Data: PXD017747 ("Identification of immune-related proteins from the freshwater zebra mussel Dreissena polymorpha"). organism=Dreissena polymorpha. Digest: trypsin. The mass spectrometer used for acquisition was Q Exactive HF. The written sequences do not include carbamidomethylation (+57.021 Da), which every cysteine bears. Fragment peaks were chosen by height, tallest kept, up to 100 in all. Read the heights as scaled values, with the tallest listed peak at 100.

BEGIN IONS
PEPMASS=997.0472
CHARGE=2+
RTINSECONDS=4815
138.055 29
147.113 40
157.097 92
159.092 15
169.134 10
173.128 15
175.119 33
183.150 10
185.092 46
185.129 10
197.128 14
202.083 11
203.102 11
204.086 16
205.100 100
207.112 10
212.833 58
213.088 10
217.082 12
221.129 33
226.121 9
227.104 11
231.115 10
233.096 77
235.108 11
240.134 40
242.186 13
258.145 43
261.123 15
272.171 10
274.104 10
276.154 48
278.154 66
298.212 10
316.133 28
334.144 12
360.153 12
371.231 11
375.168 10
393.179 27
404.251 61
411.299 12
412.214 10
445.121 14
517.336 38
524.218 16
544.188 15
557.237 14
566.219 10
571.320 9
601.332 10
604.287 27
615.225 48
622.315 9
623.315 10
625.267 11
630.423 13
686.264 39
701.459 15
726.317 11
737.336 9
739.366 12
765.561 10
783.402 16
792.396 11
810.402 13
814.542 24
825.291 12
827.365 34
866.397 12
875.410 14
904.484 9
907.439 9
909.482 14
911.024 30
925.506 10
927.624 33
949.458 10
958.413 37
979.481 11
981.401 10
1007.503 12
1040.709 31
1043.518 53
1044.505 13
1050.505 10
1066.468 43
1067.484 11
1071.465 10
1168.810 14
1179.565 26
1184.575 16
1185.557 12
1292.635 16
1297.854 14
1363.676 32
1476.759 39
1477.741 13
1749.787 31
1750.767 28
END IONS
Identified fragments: 147.113 = y(1) | 258.145 = y(2)-H2O | 274.104 = b(3) | 276.154 = y(2) | 298.212 = int LLA | 371.231 = int EKL | 404.251 = y(3) | 411.299 = int LLLA | 517.336 = y(4) | 630.423 = y(5) | 701.459 = y(6) | 814.542 = y(7) | 825.291 = b(8) | 911.024 = y(16)^2 | 927.624 = y(8) | 1040.709 = y(9) | 1066.468 = b(10) | 1168.810 = y(10) | 1179.565 = b(11) | 1292.635 = b(12) | 1297.854 = y(11) | 1363.676 = b(13) | 1476.759 = b(14)
Putative IDs: {"GDTSGDYEKLLLALIKEK": 0.99}
Monoisotopic mass: 1992.0779 Da
Backbone bonds with an ion: 13 of 17
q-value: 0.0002
From protein: Annexin (DPMN_098065, A0A9D4R6A9)
Position in protein: 311-328
Measured neutral mass: 1992.080 Da